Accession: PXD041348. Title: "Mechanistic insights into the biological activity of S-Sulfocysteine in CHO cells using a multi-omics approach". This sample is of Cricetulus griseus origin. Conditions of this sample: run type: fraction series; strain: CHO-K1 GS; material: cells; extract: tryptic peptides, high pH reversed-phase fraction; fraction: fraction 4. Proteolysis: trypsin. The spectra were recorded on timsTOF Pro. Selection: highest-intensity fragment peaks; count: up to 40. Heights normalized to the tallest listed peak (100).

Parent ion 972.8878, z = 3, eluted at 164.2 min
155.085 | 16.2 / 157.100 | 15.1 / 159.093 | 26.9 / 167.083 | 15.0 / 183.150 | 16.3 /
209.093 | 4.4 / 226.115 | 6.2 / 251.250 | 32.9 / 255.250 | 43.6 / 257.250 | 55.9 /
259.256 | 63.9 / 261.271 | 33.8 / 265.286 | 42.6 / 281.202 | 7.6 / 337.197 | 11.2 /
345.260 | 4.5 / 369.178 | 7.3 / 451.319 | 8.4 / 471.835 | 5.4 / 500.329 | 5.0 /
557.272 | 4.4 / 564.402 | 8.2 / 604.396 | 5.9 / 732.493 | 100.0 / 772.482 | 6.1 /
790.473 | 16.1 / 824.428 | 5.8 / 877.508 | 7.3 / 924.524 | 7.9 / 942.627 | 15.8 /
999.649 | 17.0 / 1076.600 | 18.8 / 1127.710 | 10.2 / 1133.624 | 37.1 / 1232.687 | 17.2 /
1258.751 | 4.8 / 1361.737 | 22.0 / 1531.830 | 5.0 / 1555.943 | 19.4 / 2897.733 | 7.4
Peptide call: [+304.2071]-IVSWSQAGVEPSIMGAGPIPAIK[+304.2071] (firm, 99%)
Mods: a TMTpro tag on the N-terminus and a TMTpro tag on K23 | Molecular formula: C121[13C]14H220N28[15N]4O36S | Precursor error: -0.8 ppm | Matched intensity: 43% | Cleavages seen: 14 of 22 | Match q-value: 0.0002 | Taxon: Cricetulus griseus | Measured neutral mass: 2915.642 Da | Residues whose order the peaks leave open: I1-S3, Q6-A7, P11-I13, G15-A16, P18-I19, P20-A21
Ions assigned:
mz,ion
732.49,y4+
1133.62,b8+
159.09,imm W
1361.74,b10+
1076.60,b7+
1232.69,b9+
999.65,y7+
790.47,b4+
942.63,y6+
1127.71,y9+
451.32,y1+
564.40,y2+
877.51,b5+
604.40,b3+
500.33,y7++
1258.75,y10+
557.27,int. PSIMGA